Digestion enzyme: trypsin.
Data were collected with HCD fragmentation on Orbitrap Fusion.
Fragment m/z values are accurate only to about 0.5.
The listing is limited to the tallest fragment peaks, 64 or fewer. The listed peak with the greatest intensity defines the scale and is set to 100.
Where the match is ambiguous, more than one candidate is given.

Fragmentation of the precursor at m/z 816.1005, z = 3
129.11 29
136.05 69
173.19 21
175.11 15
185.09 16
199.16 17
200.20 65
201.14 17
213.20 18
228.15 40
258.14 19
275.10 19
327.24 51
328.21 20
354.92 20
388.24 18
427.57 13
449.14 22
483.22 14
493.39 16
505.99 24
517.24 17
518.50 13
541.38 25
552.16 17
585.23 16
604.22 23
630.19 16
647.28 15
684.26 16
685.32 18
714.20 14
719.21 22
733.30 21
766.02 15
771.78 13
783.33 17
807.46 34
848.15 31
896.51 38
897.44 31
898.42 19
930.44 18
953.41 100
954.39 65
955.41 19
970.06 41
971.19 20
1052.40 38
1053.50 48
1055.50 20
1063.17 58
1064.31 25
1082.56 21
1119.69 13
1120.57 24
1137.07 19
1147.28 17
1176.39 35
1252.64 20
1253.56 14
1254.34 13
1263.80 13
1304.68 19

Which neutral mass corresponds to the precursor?
(m/z − 1.00728) × 3 = 2445.280 Da.

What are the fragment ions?
y2 at 275.10 | y3 at 388.24 | y4 at 517.24 | y5 at 604.22 | y6 at 733.30 | y7 at 896.51 | y8 at 953.41 | y9 at 1052.40 | y11 at 1252.64 | y13^2 at 719.21 | b2 at 228.15 | b3 at 327.24 | b7 at 684.26 | b8 at 783.33 | b11^2 at 541.38 | y1-H2O at 129.11 | y2-NH3 at 258.14 | b6-H2O at 552.16 | a2 at 200.20 | immonium Y at 136.05 | y8+i at 954.39 | y11+i at 1253.56

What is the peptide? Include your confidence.
NLVGADNVNLALSLVGYESELQK
Match confidence: secure, 99%

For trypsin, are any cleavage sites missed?
No missed cleavages.

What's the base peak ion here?
m/z 953.41 is labelled y8, which refers to the last 8 residues (GYESELQK), charge 1+.

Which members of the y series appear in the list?
y2, y3, y4, y5, y6, y7, y8, y9, y11 and y13.

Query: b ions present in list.
b2, b3, b7, b8 and b11.